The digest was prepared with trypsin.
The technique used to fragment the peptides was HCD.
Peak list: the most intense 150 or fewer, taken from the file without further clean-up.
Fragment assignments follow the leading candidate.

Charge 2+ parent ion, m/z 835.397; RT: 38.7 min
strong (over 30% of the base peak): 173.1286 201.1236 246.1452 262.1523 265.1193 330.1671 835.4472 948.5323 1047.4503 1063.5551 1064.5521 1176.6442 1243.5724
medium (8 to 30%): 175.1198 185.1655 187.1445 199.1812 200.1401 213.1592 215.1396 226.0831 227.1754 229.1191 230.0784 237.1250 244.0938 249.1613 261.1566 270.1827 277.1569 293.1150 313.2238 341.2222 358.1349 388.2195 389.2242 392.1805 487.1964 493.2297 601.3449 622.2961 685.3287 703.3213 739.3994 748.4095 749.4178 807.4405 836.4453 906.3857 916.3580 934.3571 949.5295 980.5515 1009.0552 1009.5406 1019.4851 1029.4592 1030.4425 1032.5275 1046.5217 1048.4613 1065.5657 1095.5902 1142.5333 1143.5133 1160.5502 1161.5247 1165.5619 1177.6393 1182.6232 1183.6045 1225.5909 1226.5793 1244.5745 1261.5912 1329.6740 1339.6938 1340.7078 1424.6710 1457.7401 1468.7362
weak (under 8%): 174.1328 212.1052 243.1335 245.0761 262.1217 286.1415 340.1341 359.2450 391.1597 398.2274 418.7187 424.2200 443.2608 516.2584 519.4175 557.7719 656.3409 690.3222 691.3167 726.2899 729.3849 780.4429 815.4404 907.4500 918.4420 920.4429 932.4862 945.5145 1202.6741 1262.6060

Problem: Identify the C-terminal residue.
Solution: Asparagine, written N.

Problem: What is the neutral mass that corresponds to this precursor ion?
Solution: Taking the proton mass 1.00728 off the m/z and then multiplying by 2 gives 1668.779 Da.

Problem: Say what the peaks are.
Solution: b10-H2O (1243.5724) | y2 (246.1452) | b8 (1047.4503) | b7 (934.3571) | b9 (1160.5502) | b2 (244.0938) | b10-H2O 13C (1244.5745) | y2-NH3 (229.1191) | b2-H2O (226.0831) | b7-H2O (916.3580) | b10 (1261.5912) | y3-NH3 (392.1805) | b8-H2O (1029.4592) | b8-NH3 (1030.4425) | b8 13C (1048.4613) | b4-H2O (487.1964) | b10-H2O(2+) (622.2961) | b9-NH3 (1143.5133) | b3 (358.1349) | b9-H2O (1142.5333) | b11 (1424.6710) | y4-NH3 (493.2297)

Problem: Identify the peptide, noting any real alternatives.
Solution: ENNFYEHLITYLN
Est. probability: 99%

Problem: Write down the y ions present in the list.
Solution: y2.

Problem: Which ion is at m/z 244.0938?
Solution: The annotation at m/z 244.0938 is b2, which stands for the first 2 residues (EN), charge 1+.

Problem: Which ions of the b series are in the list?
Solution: b2, b3, b7, b8, b9, b10 and b11.

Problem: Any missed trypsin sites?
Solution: The peptide contains none.